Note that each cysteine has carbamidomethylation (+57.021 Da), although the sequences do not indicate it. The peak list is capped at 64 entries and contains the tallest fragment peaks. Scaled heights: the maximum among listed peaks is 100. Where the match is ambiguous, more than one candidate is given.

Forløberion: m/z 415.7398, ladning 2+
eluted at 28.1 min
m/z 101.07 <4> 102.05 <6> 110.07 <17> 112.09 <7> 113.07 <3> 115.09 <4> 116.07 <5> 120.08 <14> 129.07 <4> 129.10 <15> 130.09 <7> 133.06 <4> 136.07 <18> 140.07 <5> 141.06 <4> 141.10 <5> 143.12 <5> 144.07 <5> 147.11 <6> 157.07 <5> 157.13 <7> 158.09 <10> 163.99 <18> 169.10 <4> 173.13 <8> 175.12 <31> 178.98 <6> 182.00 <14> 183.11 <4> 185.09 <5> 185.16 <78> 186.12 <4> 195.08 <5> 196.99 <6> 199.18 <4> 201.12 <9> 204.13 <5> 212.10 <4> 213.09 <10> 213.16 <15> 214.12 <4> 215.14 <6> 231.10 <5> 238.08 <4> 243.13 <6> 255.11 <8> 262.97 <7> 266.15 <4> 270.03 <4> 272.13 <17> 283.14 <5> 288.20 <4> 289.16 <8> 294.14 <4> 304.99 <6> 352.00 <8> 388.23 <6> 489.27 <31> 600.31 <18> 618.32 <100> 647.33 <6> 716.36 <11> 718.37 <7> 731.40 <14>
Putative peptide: VIETVNR
Estimated probability: 99%
Also possible: nothing close
Modifications: none
Monoisotopic mass: 829.4658 Da
Share of listed intensity explained: 58%
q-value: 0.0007
From protein: BMA-PAT-6 (bma-pat-6, A0A1U7F474)
Protein positions: 167-173
Annotation: 102.05 -> immonium E | 112.09 -> immonium R-17 | 158.09 -> y1-17 | 173.13 -> int. TV-28 | 175.12 -> y1 | 183.11 -> int. TV-18 | 185.16 -> a2 | 186.12 -> int. VN-28 | 201.12 -> int. TV | 213.09 -> int. ET-18 | 213.16 -> b2 | 214.12 -> int. VN | 215.14 -> int. IE-28 | 231.10 -> int. ET | 243.13 -> int. IE | 272.13 -> y2-17 | 289.16 -> y2 | 388.23 -> y3 | 489.27 -> y4 | 600.31 -> y5-18 | 618.32 -> y5 | 731.40 -> y6

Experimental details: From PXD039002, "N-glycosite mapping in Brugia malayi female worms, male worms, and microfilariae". Source species: Brugia malayi. Conditions of this sample: material: microfilariae; time: microfilariae; treatment: PNGase F deglycosylation in 18O water; extract: total tryptic peptides (no enrichment). The protease here was trypsin. Setup: Q Exactive, HCD.